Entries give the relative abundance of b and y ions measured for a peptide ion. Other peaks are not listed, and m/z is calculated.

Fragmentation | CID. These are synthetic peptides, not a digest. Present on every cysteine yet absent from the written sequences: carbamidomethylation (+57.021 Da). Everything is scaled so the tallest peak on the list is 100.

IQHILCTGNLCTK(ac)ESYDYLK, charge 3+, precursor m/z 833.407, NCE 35
242.150 1% <b2> / 260.197 7% <y2>
351.179 2% <y5²⁺> / 379.209 7% <b3>
383.207 2% <b6²⁺> / 394.695 1% <y6²⁺>
423.260 20% <y3> / 433.731 2% <b7²⁺>
459.216 1% <y7²⁺> / 462.242 3% <b8²⁺>
492.293 11% <b4> / 519.263 23% <b9²⁺>
538.287 29% <y4> / 544.269 16% <y8²⁺>
575.805 55% <b10²⁺> / 594.793 16% <y9²⁺>
605.377 24% <b5> / 655.821 22% <b11²⁺>
674.808 45% <y10²⁺> / 701.350 35% <y5>
706.345 14% <b12²⁺> / 731.350 40% <y11²⁺>
765.408 21% <b6> / 788.383 99% <y6>
791.397 75% <b13²⁺> / 816.882 25% <y13²⁺>
855.919 34% <b14²⁺> / 866.455 12% <b7>
867.406 22% <y14²⁺> / 899.435 33% <b15²⁺>
917.425 100% <y7> / 923.477 8% <b8>
947.422 34% <y15²⁺> / 980.966 7% <b16²⁺>
1003.964 18% <y16²⁺> / 1037.520 38% <b9>
1038.480 58% <b17²⁺> / 1060.506 6% <y17²⁺>
1087.531 44% <y8> / 1120.012 38% <b18²⁺>
1129.035 11% <y18²⁺> / 1150.604 49% <b10>
1176.554 45% <b19²⁺> / 1188.578 69% <y9>
1193.064 2% <y19²⁺> / 1310.634 16% <b11>
1348.609 50% <y10> / 1411.682 5% <b12>
1461.693 5% <y11> / 1632.757 1% <y13>

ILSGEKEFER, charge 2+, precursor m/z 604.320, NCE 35
175.119 2% <y1> / 227.175 6% <b2>
304.162 1% <y2> / 314.207 2% <b3>
354.687 2% <y5²⁺> / 371.229 1% <b4>
447.719 6% <y7²⁺> / 451.230 10% <y3>
491.235 100% <y8²⁺> / 500.271 2% <b5>
547.777 41% <y9²⁺> / 580.273 14% <y4>
628.366 1% <b6> / 708.367 16% <y5>
757.409 5% <b7> / 837.410 4% <y6>
894.432 12% <y7> / 981.464 53% <y8>
1033.520 6% <b9> / 1094.548 2% <y9>

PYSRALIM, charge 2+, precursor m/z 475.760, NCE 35
150.058 15% <y1> / 252.632 1% <b4²⁺>
261.123 11% <b2> / 263.142 19% <y2>
288.150 2% <b5²⁺> / 344.692 38% <b6²⁺>
345.702 15% <y6²⁺> / 348.155 2% <b3>
376.226 5% <y3> / 401.235 100% <b7²⁺>
427.234 2% <y7²⁺> / 447.264 34% <y4>
504.257 4% <b4> / 575.294 9% <b5>
603.365 3% <y5> / 688.378 64% <b6>
690.397 52% <y6> / 801.462 68% <b7>
853.460 16% <y7>

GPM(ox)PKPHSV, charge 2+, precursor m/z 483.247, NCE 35
155.081 4% <b2> / 205.118 23% <y2>
284.166 4% <y5²⁺> / 302.117 13% <b3>
332.692 1% <y6²⁺> / 342.177 2% <y3>
381.192 53% <b7²⁺> / 399.170 2% <b4>
406.210 20% <y7²⁺> / 424.708 100% <b8²⁺>
439.230 13% <y4> / 454.737 8% <y8²⁺>
527.265 4% <b5> / 567.325 1% <y5>
624.317 2% <b6> / 664.378 73% <y6>
761.376 41% <b7> / 811.413 8% <y7>